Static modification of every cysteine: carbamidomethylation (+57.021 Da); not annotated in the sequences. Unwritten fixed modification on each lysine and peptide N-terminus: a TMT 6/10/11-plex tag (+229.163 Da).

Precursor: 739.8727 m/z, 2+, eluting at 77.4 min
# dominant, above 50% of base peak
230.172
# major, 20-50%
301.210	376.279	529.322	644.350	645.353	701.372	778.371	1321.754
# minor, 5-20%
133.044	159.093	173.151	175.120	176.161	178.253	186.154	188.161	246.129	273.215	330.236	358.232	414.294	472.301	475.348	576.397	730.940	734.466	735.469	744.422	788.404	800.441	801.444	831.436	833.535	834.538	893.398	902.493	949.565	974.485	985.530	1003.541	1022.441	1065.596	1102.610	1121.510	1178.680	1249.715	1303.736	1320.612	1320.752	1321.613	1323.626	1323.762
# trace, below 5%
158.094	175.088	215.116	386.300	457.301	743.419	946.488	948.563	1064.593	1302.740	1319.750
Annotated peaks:
mz,ion
175.120,y(1)+ +R
778.371,y(6)+
893.398,y(7)+ +D
1022.441,y(8)+ +E
1121.510,y(9)+ +V
358.232,b(1)+ +Q
457.301,b(2)+ +V
701.372,b(4)+ +ED
788.404,b(5)+ +S
974.485,b(6)+ +W
158.094,y(1)-NH3+
215.116,y(2)-NH3+
330.236,a(1)+
946.488,a(6)+
133.044,Imm-C(cam)
159.093,Imm-W
230.172,cleaved tag
Rank 1: QVEDSWCIGR (prob. 0.99)
Chemical formula: C60[13C]4H100N17[15N]O20S | Theoretical neutral mass: 1477.7187 Da | Precursor error: +8.2 ppm | Explained intensity: 34% | Cleavages seen: 7 of 9 | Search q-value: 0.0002 | Protein: Peptidase U62 modulator of DNA gyrase (Dhaf_4088, B8FT81) | Location: 157-166 | Measured neutral mass: 1477.731 Da | Order not fixed by the main ion series: C7-G9
Probably co-isolated: ALDDVGTTVK, 2+, precursor 738.94. Ions: y(1)+ 376.279, b(2)+ 414.294, y(2)+ 475.348, b(3)+ 529.322, y(3)+ 576.397, b(4)+ 644.350, y(5)+ 734.466, b(5)+ 743.419, b(6)+ 800.441, y(6)+ 833.535, y(7)+ 948.563

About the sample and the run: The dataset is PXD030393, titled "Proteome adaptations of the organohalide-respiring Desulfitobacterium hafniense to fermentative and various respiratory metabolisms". Material from Desulfitobacterium hafniense DCB-2 was analysed. The sample: strain: DCB-2; material: cells; extract: OFF-Gel peptide fraction; fraction: 01. The protease used was trypsin. Peptides were fragmented with HCD and the spectra were recorded on Orbitrap Fusion Lumos.